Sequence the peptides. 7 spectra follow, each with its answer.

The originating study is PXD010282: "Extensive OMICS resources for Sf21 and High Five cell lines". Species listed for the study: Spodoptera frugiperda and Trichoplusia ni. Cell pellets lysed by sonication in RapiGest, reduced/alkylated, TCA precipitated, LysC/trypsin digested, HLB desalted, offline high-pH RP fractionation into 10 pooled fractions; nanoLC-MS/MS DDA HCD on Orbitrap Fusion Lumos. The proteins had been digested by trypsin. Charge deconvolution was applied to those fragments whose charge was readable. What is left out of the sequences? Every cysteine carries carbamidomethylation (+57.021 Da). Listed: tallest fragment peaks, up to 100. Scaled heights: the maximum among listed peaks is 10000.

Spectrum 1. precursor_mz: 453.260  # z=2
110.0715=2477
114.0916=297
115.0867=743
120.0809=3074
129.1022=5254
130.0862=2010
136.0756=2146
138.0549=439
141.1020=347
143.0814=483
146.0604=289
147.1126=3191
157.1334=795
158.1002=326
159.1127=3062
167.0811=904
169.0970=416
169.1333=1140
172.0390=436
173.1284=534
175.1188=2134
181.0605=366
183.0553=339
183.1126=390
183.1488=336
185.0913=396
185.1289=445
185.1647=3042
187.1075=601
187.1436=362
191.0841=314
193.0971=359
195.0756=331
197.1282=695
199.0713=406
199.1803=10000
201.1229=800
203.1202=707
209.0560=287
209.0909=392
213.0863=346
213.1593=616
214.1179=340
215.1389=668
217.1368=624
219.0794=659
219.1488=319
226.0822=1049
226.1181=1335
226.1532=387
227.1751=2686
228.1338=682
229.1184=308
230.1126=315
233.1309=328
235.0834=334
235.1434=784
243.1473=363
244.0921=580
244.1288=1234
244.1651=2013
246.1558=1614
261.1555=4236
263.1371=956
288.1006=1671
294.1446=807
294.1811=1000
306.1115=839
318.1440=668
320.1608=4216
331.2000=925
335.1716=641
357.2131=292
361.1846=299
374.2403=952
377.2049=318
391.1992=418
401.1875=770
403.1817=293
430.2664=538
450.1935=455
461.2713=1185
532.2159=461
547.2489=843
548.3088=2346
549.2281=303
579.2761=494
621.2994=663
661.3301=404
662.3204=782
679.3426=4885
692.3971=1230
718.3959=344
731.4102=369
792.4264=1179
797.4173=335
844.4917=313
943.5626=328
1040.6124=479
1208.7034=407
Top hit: LLMSSLNK
Reliability: secure, 99%
Close rivals: nothing close
Assigned peaks: 147.1126 y1 | 261.1555 y2 | 374.2403 y3 | 461.2713 y4 | 548.3088 y5 | 679.3426 y6 | 792.4264 y7 | 227.1751 b2 | 129.1022 y1-H2O | 130.0862 y1-NH3 | 243.1473 y2-H2O | 244.1288 y2-NH3 | 357.2131 y3-NH3 | 661.3301 y6-H2O | 662.3204 y6-NH3 | 199.1803 a2 | 288.1006 int. MSS-H2O | 306.1115 int. MSS

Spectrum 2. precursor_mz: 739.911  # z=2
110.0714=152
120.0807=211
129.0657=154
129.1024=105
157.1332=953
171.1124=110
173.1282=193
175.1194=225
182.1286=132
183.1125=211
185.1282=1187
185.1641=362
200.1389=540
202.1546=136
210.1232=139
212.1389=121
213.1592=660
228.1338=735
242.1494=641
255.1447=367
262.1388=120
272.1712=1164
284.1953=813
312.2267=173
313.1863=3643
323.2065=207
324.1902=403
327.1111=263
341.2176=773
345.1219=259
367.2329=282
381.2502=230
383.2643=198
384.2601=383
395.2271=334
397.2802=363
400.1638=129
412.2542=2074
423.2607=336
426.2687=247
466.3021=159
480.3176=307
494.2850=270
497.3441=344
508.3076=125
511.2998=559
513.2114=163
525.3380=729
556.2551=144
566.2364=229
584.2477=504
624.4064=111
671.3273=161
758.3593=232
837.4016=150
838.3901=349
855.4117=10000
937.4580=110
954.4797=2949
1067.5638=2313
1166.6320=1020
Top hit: ALQVLVPSCPAAPR
Reliability: secure, 99%
Close rivals: nothing close
Assigned peaks: 175.1194 y1 | 272.1712 y2 | 511.2998 y5 | 671.3273 y6 | 758.3593 y7 | 855.4117 y8 | 954.4797 y9 | 1067.5638 y10 | 1166.6320 y11 | 185.1282 b2 | 313.1863 b3 | 412.2542 b4 | 525.3380 b5 | 624.4064 b6 | 255.1447 y2-NH3 | 837.4016 y8-H2O | 838.3901 y8-NH3 | 937.4580 y9-NH3 | 395.2271 b4-NH3 | 508.3076 b5-NH3 | 157.1332 a2 | 384.2601 a4 | 497.3441 a5 | 185.1641 int. VL-CO | 200.1389 int. QV-CO | 213.1592 int. VL | 228.1338 int. QV | 242.1494 int. LQ | 312.2267 int. VLV | 327.1111 int. PSC-H2O | 341.2176 int. LQV | 345.1219 int. PSC | 400.1638 int. CPAA | 513.2114 int. PSCPA | 584.2477 int. PSCPAA

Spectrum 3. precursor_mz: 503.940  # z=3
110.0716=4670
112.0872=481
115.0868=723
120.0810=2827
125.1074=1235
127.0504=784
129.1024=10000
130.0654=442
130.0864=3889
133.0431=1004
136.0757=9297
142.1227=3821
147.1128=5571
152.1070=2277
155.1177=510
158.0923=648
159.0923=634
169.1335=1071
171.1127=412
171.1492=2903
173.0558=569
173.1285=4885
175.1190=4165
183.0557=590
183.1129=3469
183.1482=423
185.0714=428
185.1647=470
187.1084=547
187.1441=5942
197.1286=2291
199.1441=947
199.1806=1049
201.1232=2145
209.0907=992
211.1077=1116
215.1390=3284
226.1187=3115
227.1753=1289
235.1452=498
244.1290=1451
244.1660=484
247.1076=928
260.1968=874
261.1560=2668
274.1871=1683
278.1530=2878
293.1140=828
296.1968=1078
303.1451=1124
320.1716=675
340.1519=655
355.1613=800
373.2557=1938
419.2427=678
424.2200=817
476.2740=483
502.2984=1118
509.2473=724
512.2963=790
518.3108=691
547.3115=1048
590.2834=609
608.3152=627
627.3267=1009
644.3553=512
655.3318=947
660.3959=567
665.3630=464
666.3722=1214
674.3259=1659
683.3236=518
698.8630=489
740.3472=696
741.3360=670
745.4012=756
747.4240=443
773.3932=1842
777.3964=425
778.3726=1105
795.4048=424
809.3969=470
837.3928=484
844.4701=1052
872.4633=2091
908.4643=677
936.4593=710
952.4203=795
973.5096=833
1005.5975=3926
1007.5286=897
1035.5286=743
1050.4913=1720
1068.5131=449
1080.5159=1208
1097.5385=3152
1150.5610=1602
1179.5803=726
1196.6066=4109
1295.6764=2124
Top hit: LTVVYRPQEYNK
Reliability: secure, 99%
Close rivals: nothing close
Assigned peaks: 147.1128 y1 | 261.1560 y2 | 424.2200 y3 | 778.3726 y6 | 1097.5385 y8 | 1196.6066 y9 | 1295.6764 y10 | 698.8630 y11++ | 215.1390 b2 | 129.1024 y1-H2O | 130.0864 y1-NH3 | 244.1290 y2-NH3 | 1080.5159 y8-NH3 | 1179.5803 y9-NH3 | 197.1286 b2-H2O | 296.1968 b3-H2O | 187.1441 a2 | 355.1613 int. PQE | 419.2427 int. VYR | 518.3108 int. VVYR | 112.0872 immonium R-NH3 | 136.0757 immonium Y

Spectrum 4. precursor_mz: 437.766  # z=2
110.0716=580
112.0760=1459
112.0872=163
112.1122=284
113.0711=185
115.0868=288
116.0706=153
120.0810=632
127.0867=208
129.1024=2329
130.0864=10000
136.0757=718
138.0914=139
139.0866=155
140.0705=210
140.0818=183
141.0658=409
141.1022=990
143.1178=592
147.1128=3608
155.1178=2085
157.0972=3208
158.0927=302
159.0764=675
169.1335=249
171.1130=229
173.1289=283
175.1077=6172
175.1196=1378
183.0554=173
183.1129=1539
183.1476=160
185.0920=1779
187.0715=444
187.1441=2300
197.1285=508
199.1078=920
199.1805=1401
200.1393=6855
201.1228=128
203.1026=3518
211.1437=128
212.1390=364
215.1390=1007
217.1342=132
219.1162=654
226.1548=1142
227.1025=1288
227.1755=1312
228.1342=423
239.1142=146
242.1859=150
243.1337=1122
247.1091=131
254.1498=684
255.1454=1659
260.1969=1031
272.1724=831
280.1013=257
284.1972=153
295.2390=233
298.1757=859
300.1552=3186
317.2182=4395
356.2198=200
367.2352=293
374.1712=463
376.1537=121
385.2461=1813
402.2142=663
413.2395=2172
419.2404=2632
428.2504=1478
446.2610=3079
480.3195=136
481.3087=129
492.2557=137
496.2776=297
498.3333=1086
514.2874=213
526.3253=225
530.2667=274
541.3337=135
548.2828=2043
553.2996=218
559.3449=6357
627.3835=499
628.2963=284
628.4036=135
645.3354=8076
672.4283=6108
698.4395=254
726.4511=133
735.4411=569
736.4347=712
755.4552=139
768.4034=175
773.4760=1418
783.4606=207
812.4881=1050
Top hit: TTILEGIK
Reliability: secure, 99%
Close rivals: nothing close
Assigned peaks: 147.1128 y1 | 260.1969 y2 | 317.2182 y3 | 446.2610 y4 | 559.3449 y5 | 672.4283 y6 | 773.4760 y7 | 203.1026 b2 | 129.1024 y1-H2O | 130.0864 y1-NH3 | 242.1859 y2-H2O | 428.2504 y4-H2O | 541.3337 y5-H2O | 185.0920 b2-H2O | 298.1757 b3-H2O | 175.1077 a2 | 143.1178 int. GI-CO | 159.0764 int. EG-CO | 171.1130 int. GI | 187.0715 int. EG | 187.1441 int. TI-CO | 197.1285 int. TI-H2O | 199.1805 int. IL-CO | 215.1390 int. TI | 227.1755 int. IL | 243.1337 int. LE | 300.1552 int. LEG | 356.2198 int. ILE | 413.2395 int. ILEG

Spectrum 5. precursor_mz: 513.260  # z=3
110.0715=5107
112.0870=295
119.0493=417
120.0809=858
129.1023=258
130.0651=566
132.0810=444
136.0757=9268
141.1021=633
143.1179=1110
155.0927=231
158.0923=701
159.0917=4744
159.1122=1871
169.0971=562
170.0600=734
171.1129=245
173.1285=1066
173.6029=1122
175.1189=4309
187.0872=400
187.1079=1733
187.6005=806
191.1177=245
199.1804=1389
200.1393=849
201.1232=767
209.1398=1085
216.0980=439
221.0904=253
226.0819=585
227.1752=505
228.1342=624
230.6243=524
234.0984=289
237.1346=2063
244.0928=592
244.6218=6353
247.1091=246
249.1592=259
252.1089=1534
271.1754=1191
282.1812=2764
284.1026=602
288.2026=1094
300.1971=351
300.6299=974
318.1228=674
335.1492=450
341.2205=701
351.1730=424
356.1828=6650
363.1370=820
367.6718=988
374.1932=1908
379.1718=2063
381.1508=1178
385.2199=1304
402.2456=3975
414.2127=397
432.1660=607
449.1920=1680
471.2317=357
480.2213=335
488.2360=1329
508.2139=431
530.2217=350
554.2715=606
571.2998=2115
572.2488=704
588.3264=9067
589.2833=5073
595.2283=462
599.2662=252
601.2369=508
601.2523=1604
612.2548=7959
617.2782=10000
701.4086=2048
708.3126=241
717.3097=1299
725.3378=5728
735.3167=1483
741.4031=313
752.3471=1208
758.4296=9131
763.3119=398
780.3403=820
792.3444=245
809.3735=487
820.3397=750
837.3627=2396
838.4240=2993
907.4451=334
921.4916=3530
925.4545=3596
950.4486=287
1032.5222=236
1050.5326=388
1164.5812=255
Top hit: HVHNEYGLWNIR
Reliability: secure, 99%
Close rivals: nothing close
Assigned peaks: 175.1189 y1 | 288.2026 y2 | 402.2456 y3 | 588.3264 y4 | 701.4086 y5 | 758.4296 y6 | 921.4916 y7 | 1050.5326 y8 | 1164.5812 y9 | 237.1346 b2 | 374.1932 b3 | 187.6005 b3++ | 488.2360 b4 | 244.6218 b4++ | 617.2782 b5 | 780.3403 b6 | 837.3627 b7 | 950.4486 b8 | 158.0923 y1-NH3 | 271.1754 y2-NH3 | 385.2199 y3-NH3 | 571.2998 y4-NH3 | 741.4031 y6-NH3 | 1032.5222 y8-H2O | 356.1828 b3-H2O | 599.2662 b5-H2O | 300.6299 b5-NH3++ | 763.3119 b6-NH3 | 820.3397 b7-NH3 | 209.1398 a2 | 589.2833 a5 | 752.3471 a6 | 809.3735 a7 | 143.1179 int. GL-CO | 171.1129 int. GL | 200.1393 int. NI-CO | 216.0980 int. NE-CO | 221.0904 int. YG | 226.0819 int. NE-H2O | 228.1342 int. NI | 244.0928 int. NE | 252.1089 int. HN | 381.1508 int. HNE | 414.2127 int. LWN | 471.2317 int. GLWN | 480.2213 int. VHNE | 110.0715 immonium H | 112.0870 immonium R-NH3 | 136.0757 immonium Y | 159.0917 immonium W

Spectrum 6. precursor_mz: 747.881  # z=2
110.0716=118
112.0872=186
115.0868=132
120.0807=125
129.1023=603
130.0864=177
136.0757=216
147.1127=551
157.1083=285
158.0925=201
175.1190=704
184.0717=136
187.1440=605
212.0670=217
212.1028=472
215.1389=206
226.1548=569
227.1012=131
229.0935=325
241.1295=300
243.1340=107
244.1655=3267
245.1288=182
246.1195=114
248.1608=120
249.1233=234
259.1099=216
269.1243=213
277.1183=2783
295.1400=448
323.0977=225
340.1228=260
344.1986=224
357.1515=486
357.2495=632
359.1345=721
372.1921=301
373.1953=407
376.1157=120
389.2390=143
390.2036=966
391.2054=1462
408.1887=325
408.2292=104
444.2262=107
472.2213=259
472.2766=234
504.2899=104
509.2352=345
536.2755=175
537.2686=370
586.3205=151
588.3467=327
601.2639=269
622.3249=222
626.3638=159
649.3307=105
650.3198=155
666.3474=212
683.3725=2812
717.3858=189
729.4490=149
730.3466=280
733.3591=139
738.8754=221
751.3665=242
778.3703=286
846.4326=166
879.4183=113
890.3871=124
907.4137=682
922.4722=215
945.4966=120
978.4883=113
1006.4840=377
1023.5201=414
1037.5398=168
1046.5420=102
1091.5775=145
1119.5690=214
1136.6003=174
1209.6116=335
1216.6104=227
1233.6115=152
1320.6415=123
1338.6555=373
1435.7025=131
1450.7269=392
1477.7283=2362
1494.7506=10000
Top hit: REYTVEEVLNSR
Reliability: probable, 90%
Close rivals: nothing close
Assigned peaks: 175.1190 y1 | 588.3467 y5 | 717.3858 y6 | 846.4326 y7 | 945.4966 y8 | 1046.5420 y9 | 1209.6116 y10 | 1338.6555 y11 | 649.3307 b5 | 778.3703 b6 | 907.4137 b7 | 1006.4840 b8 | 1119.5690 b9 | 1233.6115 b10 | 1320.6415 b11 | 157.1083 y1-H2O | 158.0925 y1-NH3 | 269.1243 b2-NH3 | 890.3871 b7-NH3 | 879.4183 a7 | 978.4883 a8 | 1091.5775 a9 | 738.8754 precursor-H2O++ | 1494.7506 precursor | 112.0872 immonium R-NH3 | 136.0757 immonium Y

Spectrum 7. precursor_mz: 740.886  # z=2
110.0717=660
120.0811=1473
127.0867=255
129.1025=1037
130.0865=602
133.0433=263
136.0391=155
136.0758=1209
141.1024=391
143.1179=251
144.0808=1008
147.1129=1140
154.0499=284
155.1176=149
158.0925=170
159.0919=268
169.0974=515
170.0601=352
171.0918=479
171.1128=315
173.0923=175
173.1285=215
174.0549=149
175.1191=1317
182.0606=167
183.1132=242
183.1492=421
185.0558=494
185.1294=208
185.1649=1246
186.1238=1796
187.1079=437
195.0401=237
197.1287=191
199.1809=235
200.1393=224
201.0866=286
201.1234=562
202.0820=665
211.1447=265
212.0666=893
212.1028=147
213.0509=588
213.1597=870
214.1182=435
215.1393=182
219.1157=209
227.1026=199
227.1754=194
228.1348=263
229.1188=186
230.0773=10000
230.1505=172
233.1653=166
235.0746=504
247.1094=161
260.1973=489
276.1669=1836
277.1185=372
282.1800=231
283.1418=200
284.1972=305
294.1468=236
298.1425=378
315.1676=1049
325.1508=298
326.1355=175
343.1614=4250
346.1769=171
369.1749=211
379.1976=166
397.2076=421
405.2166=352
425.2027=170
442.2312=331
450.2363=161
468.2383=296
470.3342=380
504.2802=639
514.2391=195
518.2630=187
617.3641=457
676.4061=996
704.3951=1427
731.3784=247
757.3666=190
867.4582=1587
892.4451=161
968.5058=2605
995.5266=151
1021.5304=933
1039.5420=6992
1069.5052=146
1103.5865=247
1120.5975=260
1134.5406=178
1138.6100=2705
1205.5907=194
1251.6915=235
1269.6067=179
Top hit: DNLVATYSIVETR
Reliability: secure, 99%
Close rivals: nothing close
Assigned peaks: 175.1191 y1 | 276.1669 y2 | 504.2802 y4 | 617.3641 y5 | 704.3951 y6 | 867.4582 y7 | 968.5058 y8 | 1039.5420 y9 | 1138.6100 y10 | 1251.6915 y11 | 230.0773 b2 | 343.1614 b3 | 442.2312 b4 | 158.0925 y1-NH3 | 1021.5304 y9-H2O | 1120.5975 y10-H2O | 212.0666 b2-H2O | 213.0509 b2-NH3 | 325.1508 b3-H2O | 326.1355 b3-NH3 | 425.2027 b4-NH3 | 202.0820 a2 | 315.1676 a3 | 143.1179 int. VA-CO | 171.1128 int. VA | 173.0923 int. AT | 173.1285 int. SI-CO | 183.1132 int. SI-H2O | 185.1649 int. LV-CO | 200.1393 int. NL-CO | 201.1234 int. SI | 213.1597 int. LV | 228.1348 int. NL | 229.1188 int. VE | 284.1972 int. LVA | 136.0758 immonium Y